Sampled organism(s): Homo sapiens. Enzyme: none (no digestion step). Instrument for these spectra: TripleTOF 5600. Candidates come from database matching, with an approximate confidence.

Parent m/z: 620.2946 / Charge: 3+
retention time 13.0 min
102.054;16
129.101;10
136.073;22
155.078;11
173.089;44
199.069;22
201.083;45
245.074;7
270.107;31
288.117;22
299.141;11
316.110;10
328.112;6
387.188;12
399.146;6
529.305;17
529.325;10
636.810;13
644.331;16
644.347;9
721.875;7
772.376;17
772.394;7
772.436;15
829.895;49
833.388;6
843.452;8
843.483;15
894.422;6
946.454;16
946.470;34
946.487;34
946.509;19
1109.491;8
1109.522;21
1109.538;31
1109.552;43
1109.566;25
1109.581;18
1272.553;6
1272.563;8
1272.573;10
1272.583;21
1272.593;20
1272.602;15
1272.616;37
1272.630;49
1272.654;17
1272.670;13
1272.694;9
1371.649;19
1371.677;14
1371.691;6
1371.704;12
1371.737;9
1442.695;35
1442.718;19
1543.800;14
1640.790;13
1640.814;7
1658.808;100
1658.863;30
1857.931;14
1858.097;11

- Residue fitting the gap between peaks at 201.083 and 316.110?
  Gap 115.027: aspartate (D), residue mass 115.027.

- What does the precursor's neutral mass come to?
  Computed: 1857.862 Da. Method: (m/z − 1.00728) × 3.

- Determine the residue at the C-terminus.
  R, that is, arginine.

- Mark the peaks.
  102.054 = E immonium, 136.073 = Y immonium, 173.089 = a(2), 201.083 = b(2), 245.074 = int. ED, 288.117 = a(3), 316.110 = b(3), 387.188 = int. DTAV, 399.146 = b(4)-18, 636.810 = y(11)^2+, 721.875 = y(13)^2+, 772.394 = y(14)^2+, 772.436 = y(7), 829.895 = y(15)^2+, 843.483 = y(8), 894.422 = y(16)^2+, 946.487 = y(9), 1109.552 = y(10), 1272.616 = y(11), 1371.677 = y(12), 1442.718 = y(13), 1543.800 = y(14), 1640.790 = y(15)-18, 1658.808 = y(15)

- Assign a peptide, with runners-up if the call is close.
  AEDTAVYYCARDLAAAR [99%]